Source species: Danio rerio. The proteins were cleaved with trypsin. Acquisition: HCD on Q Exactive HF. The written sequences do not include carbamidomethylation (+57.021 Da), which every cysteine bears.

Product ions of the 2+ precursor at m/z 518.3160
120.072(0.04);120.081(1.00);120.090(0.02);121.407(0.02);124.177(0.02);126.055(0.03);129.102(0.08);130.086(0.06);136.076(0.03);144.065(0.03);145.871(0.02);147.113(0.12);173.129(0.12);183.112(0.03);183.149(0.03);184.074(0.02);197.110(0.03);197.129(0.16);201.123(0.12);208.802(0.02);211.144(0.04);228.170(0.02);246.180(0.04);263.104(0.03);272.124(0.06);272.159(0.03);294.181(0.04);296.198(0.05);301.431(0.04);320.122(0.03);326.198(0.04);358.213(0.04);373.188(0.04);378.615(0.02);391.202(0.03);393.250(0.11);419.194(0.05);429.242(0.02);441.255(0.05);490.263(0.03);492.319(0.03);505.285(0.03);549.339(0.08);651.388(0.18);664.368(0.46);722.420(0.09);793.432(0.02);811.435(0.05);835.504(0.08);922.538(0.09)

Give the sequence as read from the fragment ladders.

From precursor m/z 518.3160 and charge 2+, the neutral mass comes to 1034.617 Da.

y ions in order from the C-terminus, measured from water plus a proton (19.018):
y1 147.113: +128.095 = K
y2 294.181: +147.068 = F
y3 441.255: +147.074 = F
y5 651.388: +210.133 = maybe L/I + P; order not shown
y6 722.420: +71.032 = A
y7 835.504: +113.084 = L/I
y8 922.538: +87.034 = S
Beyond the last y ion, up to the whole peptide (MH+): 113.09 = L/I

Partial sequence: LSLA[210.133]FFK. Mass does not tell L from I, so L stands for either.

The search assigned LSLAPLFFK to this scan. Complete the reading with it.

The gap of 210.133 is PL, calculated 210.137.
The peptide's calculated mass is 1034.616 Da.

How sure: firm, 99%
Fragment annotation: 147.113 = y1 +K | 294.181 = y2 +F | 441.255 = y3 +F | 651.388 = y5 +PL | 326.198 = y5^2 | 722.420 = y6 +A | 835.504 = y7 +L | 922.538 = y8 +S | 201.123 = b2 +LS | 129.102 = y1-H2O | 130.086 = y1-NH3 | 183.112 = b2-H2O | 296.198 = b3-H2O | 173.129 = a2 | 183.149 = int PL-CO | 211.144 = int PL | 272.159 = int SLA | 358.213 = int PLF | 505.285 = int PLFF | 120.081 = Imm-F